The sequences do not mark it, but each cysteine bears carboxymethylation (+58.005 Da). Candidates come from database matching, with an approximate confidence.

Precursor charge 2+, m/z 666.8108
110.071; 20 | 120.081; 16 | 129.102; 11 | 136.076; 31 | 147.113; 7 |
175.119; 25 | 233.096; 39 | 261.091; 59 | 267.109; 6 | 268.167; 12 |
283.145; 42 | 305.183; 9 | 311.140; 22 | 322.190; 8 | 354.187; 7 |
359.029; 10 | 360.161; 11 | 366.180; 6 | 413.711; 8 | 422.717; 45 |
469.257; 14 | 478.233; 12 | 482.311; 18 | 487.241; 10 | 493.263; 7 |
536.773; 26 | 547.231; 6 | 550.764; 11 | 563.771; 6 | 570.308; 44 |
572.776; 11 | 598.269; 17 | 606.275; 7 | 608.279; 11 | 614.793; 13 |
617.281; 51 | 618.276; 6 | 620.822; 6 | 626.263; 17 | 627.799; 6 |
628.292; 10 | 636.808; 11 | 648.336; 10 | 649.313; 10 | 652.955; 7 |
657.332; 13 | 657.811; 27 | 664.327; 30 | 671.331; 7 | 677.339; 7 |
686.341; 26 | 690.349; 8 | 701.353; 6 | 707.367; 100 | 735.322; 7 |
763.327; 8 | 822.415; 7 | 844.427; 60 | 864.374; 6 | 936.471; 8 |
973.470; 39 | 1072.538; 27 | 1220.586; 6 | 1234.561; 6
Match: VCVEHHTFFR
Probability: 0.99
PTMs: only the fixed ones
Theoretical neutral mass: 1331.6081 Da
Error: -0.8 ppm
Bond coverage: 9 of 9
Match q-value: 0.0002
Residues the ladder does not order: none
Peaks accounted for: {"H immonium": 110.071, "F immonium": 120.081, "y_1": 175.119, "a_2": 233.096, "b_2": 261.091, "EH internal": 267.109, "y_2": 322.190, "y_5^2": 354.187, "b_3": 360.161, "VEH internal": 366.180, "y_6-18^2": 413.711, "y_6^2": 422.717, "y_3": 469.257, "y_7-18^2": 478.233, "y_7^2": 487.241, "y_8^2": 536.773, "y_4": 570.308, "a_5": 598.269, "y_9-18^2": 608.279, "y_9^2": 617.281, "b_5": 626.263, "p-18^2": 657.811, "y_5": 707.367, "b_6": 763.327, "y_6": 844.427, "b_7": 864.374, "y_7": 973.470, "y_8": 1072.538}

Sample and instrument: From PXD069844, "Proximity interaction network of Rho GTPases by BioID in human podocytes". The sample under study is from Homo sapiens. Sample conditions: material: immortalized podocytes, streptavidin pulldown; treatment: BioID bait Rac1; genotype: wild type. The proteins underwent trypsin digestion. The mass spectrometer was Orbitrap Fusion.